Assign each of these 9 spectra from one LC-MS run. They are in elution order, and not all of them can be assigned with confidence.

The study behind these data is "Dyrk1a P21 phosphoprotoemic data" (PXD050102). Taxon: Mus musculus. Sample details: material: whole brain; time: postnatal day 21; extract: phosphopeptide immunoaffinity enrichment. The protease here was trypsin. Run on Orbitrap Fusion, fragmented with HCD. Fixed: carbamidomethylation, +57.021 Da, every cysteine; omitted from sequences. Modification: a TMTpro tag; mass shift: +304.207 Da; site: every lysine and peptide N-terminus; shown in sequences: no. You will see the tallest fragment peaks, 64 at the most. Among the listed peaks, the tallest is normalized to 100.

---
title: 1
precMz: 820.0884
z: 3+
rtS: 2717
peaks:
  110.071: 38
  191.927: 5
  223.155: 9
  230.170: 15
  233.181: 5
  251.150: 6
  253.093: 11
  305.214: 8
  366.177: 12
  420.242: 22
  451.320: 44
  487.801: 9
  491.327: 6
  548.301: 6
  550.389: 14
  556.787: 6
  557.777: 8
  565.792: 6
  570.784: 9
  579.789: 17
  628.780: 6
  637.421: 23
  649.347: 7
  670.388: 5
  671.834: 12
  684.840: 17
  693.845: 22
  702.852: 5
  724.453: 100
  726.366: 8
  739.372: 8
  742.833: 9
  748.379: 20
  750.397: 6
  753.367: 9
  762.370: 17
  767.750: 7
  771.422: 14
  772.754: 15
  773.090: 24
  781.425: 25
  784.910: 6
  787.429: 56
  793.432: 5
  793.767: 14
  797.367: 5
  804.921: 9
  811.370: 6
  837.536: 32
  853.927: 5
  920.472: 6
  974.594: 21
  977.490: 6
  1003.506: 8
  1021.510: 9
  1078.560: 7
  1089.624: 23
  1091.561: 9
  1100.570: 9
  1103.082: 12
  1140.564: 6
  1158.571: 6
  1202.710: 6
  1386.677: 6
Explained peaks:
451.320,y1
550.389,y2
637.421,y3
724.453,y4
837.536,y5
974.594,y6
487.801,y6^2+
1089.624,y7
1202.710,y8
670.388,y9^2+
420.242,b1
548.301,b2
649.347,b3
750.397,b4
628.780,b8^2+
742.833,b10^2+
811.370,b11^2+
920.472,b6-H3PO4
1021.510,b7-H3PO4
1158.571,b8-H3PO4
579.789,b8-H3PO4^2+
1386.677,b10-H3PO4
693.845,b10-H3PO4^2+
762.370,b11-H3PO4^2+
787.429,p-H3PO4^3+
223.155,internal HI-CO
251.150,internal HI
253.093,internal N(deam)H
366.177,internal HIN(deam)
110.071,Imm-H
305.214,whole tag
Top hit: DQTTS(ph)TTHIN(deam)HISSVK, strong
Elemental formula: C89[13C]14H171N24[15N]4O38P
Monoisotopic mass: 2457.2398 Da
Protein: Protein FAM171B (Fam171b, Q14CH0)
Species: Mus musculus

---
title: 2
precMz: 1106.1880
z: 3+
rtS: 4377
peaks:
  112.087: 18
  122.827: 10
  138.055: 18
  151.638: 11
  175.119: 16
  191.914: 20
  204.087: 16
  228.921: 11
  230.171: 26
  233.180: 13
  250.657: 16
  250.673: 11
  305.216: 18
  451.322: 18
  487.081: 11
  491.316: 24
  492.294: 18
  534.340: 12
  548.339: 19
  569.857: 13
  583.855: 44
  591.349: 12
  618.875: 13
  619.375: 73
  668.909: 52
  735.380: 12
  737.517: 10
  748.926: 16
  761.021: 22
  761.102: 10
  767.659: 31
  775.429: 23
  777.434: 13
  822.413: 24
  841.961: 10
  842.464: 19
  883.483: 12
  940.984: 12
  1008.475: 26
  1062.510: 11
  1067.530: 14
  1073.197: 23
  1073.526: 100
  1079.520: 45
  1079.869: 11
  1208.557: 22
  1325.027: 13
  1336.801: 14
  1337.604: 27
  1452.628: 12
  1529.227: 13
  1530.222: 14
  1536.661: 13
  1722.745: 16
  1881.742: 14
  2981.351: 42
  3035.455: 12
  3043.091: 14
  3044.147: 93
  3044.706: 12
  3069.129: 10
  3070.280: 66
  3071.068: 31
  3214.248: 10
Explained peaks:
175.119,y1
492.294,y4
735.380,y7
822.413,y8
1008.475,y10
1079.520,y11
1208.557,y12
1337.604,y13
1452.628,y14
737.517,b1
548.339,b4^2+
583.855,b5^2+
619.375,b6^2+
1336.801,b7
668.909,b7^2+
748.926,b8^2+
777.434,b9^2+
841.961,b10^2+
883.483,b11-H3PO4^2+
940.984,b12-H3PO4^2+
1073.197,p-H3PO4^3+
112.087,Imm-R-NH3
305.216,whole tag
842.464,b10^2+ 13C
1073.526,p-H3PO4^3+ 13C
Top hit: KQETAAVCGET(ph)DEEAGESGGEGIFR via the M+1 peak, very strong
Elemental formula: C122[13C]14H218N33[15N]4O54PS
Monoisotopic mass: 3314.5259 Da
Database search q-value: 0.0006
Protein: Proline-rich protein 12 (Prr12, E9PYL2)
Species: Mus musculus

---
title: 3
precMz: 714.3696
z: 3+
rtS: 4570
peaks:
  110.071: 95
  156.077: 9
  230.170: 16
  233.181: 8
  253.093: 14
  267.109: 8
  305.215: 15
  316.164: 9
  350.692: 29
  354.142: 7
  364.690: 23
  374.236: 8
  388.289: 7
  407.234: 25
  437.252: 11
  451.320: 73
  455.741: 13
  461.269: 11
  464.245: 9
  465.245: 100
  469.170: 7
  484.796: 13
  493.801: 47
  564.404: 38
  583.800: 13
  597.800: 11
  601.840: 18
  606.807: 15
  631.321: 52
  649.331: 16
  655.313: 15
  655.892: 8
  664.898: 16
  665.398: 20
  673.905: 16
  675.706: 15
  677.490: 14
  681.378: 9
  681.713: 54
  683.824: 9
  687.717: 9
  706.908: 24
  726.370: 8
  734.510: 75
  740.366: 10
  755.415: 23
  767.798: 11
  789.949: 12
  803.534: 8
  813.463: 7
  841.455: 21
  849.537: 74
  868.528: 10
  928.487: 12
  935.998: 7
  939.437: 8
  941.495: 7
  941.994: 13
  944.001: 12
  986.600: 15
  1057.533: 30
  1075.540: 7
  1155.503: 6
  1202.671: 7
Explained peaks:
451.320,y1
564.404,y2
677.490,y3
734.510,y4
849.537,y5
986.600,y6
493.801,y6^2+
465.245,b1
649.331,b3
1155.503,b7
789.949,y12-H3PO4^2+
631.321,b3-H2O
841.455,b5-H2O
928.487,b6-H3PO4
1057.533,b7-H3PO4
597.800,b8-H3PO4^2+
655.313,b9-H3PO4^2+
683.824,b10-H3PO4^2+
740.366,b11-H3PO4^2+
437.252,a1
681.713,p-H3PO4^3+
253.093,internal HN(deam)
267.109,internal EH
110.071,Imm-H
305.215,whole tag
Top hit: CPSPIS(ph)EHN(deam)GLIK, strong
Elemental formula: C78[13C]14H152N19[15N]4O30PS
Monoisotopic mass: 2140.0885 Da
Protein: Fibronectin type-III domain-containing protein 3A (Fndc3a, Q8BX90)
Species: Mus musculus

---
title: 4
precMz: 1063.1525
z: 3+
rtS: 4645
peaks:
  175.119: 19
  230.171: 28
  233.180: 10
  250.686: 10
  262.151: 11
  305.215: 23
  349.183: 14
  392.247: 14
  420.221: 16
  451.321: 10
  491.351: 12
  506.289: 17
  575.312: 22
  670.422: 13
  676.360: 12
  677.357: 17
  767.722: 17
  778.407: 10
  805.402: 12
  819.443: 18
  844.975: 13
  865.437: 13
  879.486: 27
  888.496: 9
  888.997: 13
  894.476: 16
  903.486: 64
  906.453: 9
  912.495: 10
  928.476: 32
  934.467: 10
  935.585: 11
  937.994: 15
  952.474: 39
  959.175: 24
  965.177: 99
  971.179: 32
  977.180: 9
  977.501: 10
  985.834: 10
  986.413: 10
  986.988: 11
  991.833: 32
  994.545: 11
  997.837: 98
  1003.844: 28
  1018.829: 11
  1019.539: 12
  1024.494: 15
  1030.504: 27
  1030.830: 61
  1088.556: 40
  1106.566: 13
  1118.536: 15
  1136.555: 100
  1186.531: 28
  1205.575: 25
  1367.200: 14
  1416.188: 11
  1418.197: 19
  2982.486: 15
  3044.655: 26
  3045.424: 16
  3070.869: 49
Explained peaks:
175.119,y1
262.151,y2
349.183,y3
420.221,y4
677.357,y7
778.407,y8
865.437,y9
952.474,y10
1136.555,y12
392.247,b1
506.289,b2
934.467,y10-H2O
1118.536,y12-H2O
1205.575,y13-H3PO4
819.443,y14-H3PO4^2+
903.486,y16-H3PO4^2+
986.988,y17-H3PO4^2+
575.312,b3-H3PO4
676.360,b4-H3PO4
805.402,b5-H3PO4
906.453,b6-H3PO4
986.413,b6-H2O
1019.539,b7-H3PO4
1186.531,b8-H3PO4
1030.504,p-H3PO4^3+
305.215,whole tag
1030.830,p-H3PO4^3+ 13C
Top hit: SNS(ph)TETLS(ph)PAKS(ph)PSSSTGSIASSR, strong
Elemental formula: C109[13C]14H212N31[15N]4O56P3
Monoisotopic mass: 3186.4381 Da
Protein: Disintegrin and metalloproteinase domain-containing protein 22 (Adam22, Q9R1V6)
Species: Mus musculus

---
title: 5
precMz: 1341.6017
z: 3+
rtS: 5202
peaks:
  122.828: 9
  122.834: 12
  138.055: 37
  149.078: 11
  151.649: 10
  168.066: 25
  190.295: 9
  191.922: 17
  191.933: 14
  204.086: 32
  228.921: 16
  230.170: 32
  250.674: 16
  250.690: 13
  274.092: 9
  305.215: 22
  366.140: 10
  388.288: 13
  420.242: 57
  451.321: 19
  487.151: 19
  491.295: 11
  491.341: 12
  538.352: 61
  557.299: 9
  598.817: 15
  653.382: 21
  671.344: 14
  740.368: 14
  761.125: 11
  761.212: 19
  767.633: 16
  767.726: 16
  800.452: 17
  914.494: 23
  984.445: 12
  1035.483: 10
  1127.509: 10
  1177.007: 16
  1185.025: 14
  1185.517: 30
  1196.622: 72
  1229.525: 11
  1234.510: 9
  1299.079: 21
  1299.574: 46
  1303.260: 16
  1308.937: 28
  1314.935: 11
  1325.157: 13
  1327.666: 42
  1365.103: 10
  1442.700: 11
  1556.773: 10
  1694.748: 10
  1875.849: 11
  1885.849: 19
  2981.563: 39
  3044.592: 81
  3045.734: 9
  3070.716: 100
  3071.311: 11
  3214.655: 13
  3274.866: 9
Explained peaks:
451.321,y1
538.352,y2
653.382,y3
800.452,y4
914.494,y5
1196.622,y8
598.817,y8^2+
1327.666,y9
1442.700,y10
420.242,b1
557.299,b2
671.344,b3
740.368,b4-H3PO4
984.445,b6-H3PO4
1127.509,b14-H3PO4^2+
1185.025,b15-H3PO4^2+
1299.079,b17-H3PO4^2+
305.215,whole tag
1185.517,b15-H3PO4^2+ 13C
1299.574,b17-H3PO4^2+ 13C
Top hit: DHNS(ph)EDEDEDKYADDIDMPGQNFDSK via the M+1 peak, very strong
Elemental formula: C147[13C]21H253N36[15N]6O67PS
Monoisotopic mass: 4020.7666 Da
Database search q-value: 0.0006
Protein: Pre-mRNA-splicing factor SLU7 (Slu7, Q8BHJ9)
Species: Mus musculus

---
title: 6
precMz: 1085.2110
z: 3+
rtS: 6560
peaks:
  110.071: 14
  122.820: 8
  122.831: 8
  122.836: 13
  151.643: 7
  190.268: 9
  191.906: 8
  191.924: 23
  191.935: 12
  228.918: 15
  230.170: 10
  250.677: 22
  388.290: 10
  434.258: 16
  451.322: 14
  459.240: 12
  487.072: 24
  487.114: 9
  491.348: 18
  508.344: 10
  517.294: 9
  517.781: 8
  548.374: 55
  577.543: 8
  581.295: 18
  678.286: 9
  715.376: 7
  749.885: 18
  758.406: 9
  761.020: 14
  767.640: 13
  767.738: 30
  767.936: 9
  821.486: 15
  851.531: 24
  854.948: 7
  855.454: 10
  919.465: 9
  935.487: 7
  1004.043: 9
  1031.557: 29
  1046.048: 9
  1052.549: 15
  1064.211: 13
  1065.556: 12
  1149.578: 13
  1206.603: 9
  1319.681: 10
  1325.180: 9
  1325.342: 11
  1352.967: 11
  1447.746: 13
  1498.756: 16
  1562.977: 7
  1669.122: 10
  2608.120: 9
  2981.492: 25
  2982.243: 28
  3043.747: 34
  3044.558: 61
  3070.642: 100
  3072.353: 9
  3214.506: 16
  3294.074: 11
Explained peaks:
451.322,y1
548.374,y2
715.376,y3
919.465,y5
434.258,b1
581.295,b2
935.487,b6
1149.578,b8
1206.603,b9
1319.681,b10
1447.746,b11
1046.048,b17^2+
821.486,y5-H3PO4
517.294,b2-CH4SO
758.406,b5-CH4SO
110.071,Imm-H
Top hit: EM(ox)PGSLVN(deam)GLQPLPAHQENGFS(ph)PK via the M+1 peak, moderate; EM(ox)PGSLVNGLQPLPAHQEN(deam)GFS(ph)PK via the M+1 peak, very weak
Protein: MAP7 domain-containing protein 1 (Map7d1, A2AJI0)
Species: Mus musculus

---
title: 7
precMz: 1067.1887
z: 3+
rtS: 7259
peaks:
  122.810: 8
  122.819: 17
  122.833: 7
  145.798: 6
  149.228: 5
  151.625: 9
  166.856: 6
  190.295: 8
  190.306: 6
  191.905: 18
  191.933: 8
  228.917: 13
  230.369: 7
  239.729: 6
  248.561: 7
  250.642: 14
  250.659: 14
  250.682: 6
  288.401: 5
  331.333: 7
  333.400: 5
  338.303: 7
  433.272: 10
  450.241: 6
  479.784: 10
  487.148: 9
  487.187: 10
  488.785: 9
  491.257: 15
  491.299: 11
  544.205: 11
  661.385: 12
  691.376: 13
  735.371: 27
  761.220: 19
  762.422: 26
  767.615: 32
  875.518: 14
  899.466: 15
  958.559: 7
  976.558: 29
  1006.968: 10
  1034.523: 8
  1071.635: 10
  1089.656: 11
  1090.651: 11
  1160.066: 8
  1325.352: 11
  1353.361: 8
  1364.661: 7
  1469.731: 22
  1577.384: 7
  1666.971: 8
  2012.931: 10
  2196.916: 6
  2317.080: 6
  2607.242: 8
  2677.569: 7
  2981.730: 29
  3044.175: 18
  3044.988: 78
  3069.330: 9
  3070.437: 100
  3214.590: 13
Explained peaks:
691.376,y7
762.422,y8
899.466,y9
450.241,y9^2+
1469.731,y15
735.371,y15^2+
433.272,b1
661.385,b3
491.257,y10-NH3^2+
2012.931,y20-H2O
1006.968,y20-H2O^2+
958.559,b6-H3PO4
1071.635,b7-H3PO4
1364.661,b9-NH3
1034.523,p-H3PO4^3+
Top hit: QLN(deam)T(ph)ITLPDFSDPETGSVHATSVAASR, strong
Elemental formula: C128[13C]7H217N34[15N]2O51P
Monoisotopic mass: 3198.5407 Da
Protein: Tetratricopeptide repeat protein 7B (Ttc7b, E9Q6P5)
Species: Mus musculus

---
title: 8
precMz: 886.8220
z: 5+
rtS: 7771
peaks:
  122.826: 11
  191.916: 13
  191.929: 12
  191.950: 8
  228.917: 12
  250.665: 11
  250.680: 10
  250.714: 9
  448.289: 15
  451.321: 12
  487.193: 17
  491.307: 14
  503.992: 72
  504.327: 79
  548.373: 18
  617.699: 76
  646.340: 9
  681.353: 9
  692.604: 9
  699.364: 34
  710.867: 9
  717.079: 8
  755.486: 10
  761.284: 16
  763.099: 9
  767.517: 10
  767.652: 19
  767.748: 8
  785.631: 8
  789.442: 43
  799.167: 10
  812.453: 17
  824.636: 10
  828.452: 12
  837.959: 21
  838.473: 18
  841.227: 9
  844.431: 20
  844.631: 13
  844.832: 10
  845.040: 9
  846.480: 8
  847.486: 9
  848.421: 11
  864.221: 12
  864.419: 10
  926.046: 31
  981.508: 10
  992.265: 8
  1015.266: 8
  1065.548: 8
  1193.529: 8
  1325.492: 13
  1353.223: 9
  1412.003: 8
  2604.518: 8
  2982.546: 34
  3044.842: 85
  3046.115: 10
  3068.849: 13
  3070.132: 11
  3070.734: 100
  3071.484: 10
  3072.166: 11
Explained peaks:
451.321,y1
755.486,y7^2+
503.992,y7^3+
926.046,y10^2+
617.699,y10^3+
1353.223,y17^2+
699.364,b4
812.453,b5
681.353,b4-H2O
504.327,y7^3+ 13C
Top hit: SGSYLNS(ph)S(ph)INS(ph)AWSEHSLDPEDIRDELKK, very weak

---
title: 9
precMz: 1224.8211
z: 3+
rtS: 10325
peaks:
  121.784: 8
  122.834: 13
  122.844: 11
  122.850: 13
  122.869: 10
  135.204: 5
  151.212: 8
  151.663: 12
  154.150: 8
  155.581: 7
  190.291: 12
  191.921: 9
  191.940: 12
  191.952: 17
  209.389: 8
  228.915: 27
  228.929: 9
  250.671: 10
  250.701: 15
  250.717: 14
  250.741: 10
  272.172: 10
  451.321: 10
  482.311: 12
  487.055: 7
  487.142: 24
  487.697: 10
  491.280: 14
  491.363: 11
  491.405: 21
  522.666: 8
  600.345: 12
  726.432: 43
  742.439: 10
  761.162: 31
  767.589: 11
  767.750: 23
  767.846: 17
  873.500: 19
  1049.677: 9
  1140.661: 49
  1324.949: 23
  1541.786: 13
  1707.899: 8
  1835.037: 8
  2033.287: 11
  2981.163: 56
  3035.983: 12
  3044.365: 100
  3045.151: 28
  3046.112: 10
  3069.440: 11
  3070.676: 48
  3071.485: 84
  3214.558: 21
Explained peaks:
272.172,y2
482.311,y4
726.432,y6
873.500,y7
1140.661,y10
1541.786,y15
600.345,b3
Top hit: SHAS(ph)S(ph)ES(ph)EVDDEGPCGGDGDPGLFPFPLPR, weak